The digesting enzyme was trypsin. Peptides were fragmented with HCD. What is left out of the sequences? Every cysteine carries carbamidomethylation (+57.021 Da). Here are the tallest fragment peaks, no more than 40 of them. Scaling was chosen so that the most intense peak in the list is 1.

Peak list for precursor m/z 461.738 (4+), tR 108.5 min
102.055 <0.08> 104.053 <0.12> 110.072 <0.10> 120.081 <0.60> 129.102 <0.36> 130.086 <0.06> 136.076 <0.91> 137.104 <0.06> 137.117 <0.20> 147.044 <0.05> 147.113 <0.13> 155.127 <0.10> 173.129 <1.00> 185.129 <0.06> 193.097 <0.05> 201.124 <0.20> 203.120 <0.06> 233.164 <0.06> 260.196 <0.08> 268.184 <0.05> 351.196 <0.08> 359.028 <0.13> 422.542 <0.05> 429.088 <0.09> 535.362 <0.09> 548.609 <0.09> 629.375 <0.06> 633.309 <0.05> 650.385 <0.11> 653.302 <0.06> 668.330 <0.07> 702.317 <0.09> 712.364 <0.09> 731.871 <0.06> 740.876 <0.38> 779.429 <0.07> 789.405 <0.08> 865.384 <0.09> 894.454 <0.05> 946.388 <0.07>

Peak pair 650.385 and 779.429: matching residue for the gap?
Gap of 129.044 observed, consistent with residue mass 129.043 for glutamate (E).

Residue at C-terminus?
K, lysine.

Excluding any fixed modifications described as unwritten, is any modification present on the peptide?
Yes (deamidation on N11).

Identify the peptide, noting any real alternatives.
SIYGERFPDEN(deam)FKLK
How sure: almost certain, 99%

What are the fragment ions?
- imm E, 102.055
- imm F, 120.081
- y1-H2O, 129.102
- y1-NH3, 130.086
- imm Y, 136.076
- y1, 147.113
- a2, 173.129
- b2, 201.124
- y2, 260.196
- y4 2+, 268.184
- y4, 535.362
- y13 3+, 548.609
- y5, 650.385
- y11 2+, 712.364
- y12-H2O 2+, 731.871
- y12 2+, 740.876
- y6, 779.429
- y7, 894.454